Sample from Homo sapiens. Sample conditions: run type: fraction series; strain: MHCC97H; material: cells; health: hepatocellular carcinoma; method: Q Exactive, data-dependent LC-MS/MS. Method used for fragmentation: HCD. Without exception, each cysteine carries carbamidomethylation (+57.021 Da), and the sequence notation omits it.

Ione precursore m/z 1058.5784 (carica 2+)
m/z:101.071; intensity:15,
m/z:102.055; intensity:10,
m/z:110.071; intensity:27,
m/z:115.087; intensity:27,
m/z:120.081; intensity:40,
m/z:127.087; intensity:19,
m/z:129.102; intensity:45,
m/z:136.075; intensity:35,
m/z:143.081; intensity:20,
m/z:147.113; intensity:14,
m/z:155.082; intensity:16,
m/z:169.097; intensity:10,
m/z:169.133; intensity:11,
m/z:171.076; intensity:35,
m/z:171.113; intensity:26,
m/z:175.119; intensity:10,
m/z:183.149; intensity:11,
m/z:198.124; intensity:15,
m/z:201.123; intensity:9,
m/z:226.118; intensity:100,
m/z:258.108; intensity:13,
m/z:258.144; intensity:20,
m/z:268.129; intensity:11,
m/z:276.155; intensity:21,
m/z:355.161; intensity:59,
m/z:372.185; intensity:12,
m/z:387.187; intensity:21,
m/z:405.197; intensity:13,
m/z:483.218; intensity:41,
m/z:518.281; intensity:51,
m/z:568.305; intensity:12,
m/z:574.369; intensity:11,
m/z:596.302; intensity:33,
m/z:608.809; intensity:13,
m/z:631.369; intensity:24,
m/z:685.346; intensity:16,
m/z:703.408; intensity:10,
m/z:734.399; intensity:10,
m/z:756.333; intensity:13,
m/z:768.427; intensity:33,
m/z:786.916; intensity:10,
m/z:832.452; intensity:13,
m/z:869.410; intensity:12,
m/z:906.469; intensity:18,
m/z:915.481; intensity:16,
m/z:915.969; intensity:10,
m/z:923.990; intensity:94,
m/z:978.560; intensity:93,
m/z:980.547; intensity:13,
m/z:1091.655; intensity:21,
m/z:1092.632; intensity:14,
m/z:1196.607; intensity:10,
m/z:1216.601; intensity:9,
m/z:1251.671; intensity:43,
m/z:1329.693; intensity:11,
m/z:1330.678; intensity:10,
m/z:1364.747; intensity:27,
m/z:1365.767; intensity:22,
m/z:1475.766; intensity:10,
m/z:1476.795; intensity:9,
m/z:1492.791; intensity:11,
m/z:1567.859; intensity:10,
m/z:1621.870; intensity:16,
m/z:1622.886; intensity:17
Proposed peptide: IGVPQEQLCLPLHILEEK
Est. probability: 99%
Other possibilities: none
Modifications: only the fixed ones
Formula: C95H158N24O28S
Precursor error: +1.2 ppm
Share of listed intensity explained: 66%
Bonds covered: 13 of 17
Precursor neutral mass: 2115.142 Da
Peak annotations: y1 (147.113), y2 (276.155), y3 (405.197), y4 (518.281), y5 (631.369), y6 (768.427), y8 (978.560), y9 (1091.655), y10 (1251.671), y11 (1364.747), y13 (1621.870), y15++ (923.990), b2 (171.113), y1-H2O (129.102), y2-H2O (258.144), y3-H2O (387.187), y12-NH3 (1475.766), y15-NH3++ (915.481), b13-H2O++ (734.399), int PQ-CO (198.124), int PQ (226.118), int QE (258.108), int PQE (355.161), int PQEQ (483.218), int PLHIL (574.369), int PQEQL (596.302), int PLHILE (703.408), int PQEQLC (756.333), imm(Q) (101.071), imm(E) (102.055), imm(H) (110.071), y13 isotope (1622.886)